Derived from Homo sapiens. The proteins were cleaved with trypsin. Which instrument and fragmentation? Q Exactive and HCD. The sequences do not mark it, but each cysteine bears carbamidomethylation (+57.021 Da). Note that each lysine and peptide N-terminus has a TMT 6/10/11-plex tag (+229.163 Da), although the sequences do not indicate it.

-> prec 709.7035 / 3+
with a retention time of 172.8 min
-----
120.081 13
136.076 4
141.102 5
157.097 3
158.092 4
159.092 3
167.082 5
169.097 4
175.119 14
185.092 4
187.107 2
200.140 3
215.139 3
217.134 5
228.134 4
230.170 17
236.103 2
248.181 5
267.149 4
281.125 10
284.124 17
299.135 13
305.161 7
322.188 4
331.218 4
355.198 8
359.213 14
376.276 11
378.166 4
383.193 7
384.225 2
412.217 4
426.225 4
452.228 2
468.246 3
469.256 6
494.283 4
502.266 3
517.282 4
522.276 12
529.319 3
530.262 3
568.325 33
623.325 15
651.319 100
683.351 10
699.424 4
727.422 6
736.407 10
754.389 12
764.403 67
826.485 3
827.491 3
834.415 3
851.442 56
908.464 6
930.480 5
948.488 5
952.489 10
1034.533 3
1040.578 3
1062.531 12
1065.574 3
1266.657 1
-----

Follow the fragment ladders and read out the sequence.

The precursor appears at m/z 709.7035 with charge 3+; its neutral mass is 2126.089 Da.

From a start of water plus a proton (19.018), the y ions read from the C-terminal end:
y1 175.119: +156.101 = R
y2 322.188: +147.069 = F
y3 469.256: +147.068 = F
y4 568.325: +99.069 = V
y5 683.351: +115.026 = D
y6 754.389: +71.038 = A
y7 851.442: +97.053 = P
y8 952.489: +101.047 = T
y9 1065.574: +113.085 = L/I
y11 1266.657: +201.083 = a gap that could be N + S
Intact peptide (MH+) less the final y ion: 860.44 = residues not identified by this step

Reading the b ions from the N-terminus, with a proton (1.007) as the start:
b1 359.213: +358.206 = E with the terminal +229.16
b2 522.276: +163.063 = Y
b3 651.319: +129.043 = E
b4 764.403: +113.084 = L/I
b6 948.488: +184.085 = a gap that could be P + S
b7 1062.531: +114.043 = N

Between the cleavages of b 764.403 and y 1266.657, by the precursor mass: 97.04 = P
Between the cleavages of b 948.488 and y 1266.657, by the precursor mass: 87.04 = S

The peptide in the match is EYEIPSNLTPADVFFR, at 2126.089 Da by calculation. Note that the steps do not separate L from I.

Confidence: 99%
Interpreted peaks:
175.119  y1 +R
322.188  y2 +F
469.256  y3 +F
568.325  y4 +V
683.351  y5 +D
754.389  y6 +A
851.442  y7 +P
426.225  y7²⁺
952.489  y8 +T
1065.574  y9 +L
1266.657  y11 +SN
359.213  b1 +E
522.276  b2 +Y
651.319  b3 +E
764.403  b4 +I
948.488  b6 +PS
1062.531  b7 +N
158.092  y1-NH3
305.161  y2-NH3
452.228  y3-NH3
834.415  y7-NH3
930.480  b6-H2O
331.218  a1
494.283  a2
623.325  a3
736.407  a4
1034.533  a7
141.102  internal-PA-CO
157.097  internal-PS-CO
167.082  internal-PS-H2O
169.097  internal-PA
185.092  internal-PS
200.140  internal-NL-CO
215.139  internal-LT
228.134  internal-NL
281.125  internal-PSN-H2O
284.124  internal-PAD
299.135  internal-PSN
383.193  internal-PADV
412.217  internal-IPSN
530.262  internal-PADVF
120.081  Imm-F
136.076  Imm-Y
230.170  tag ion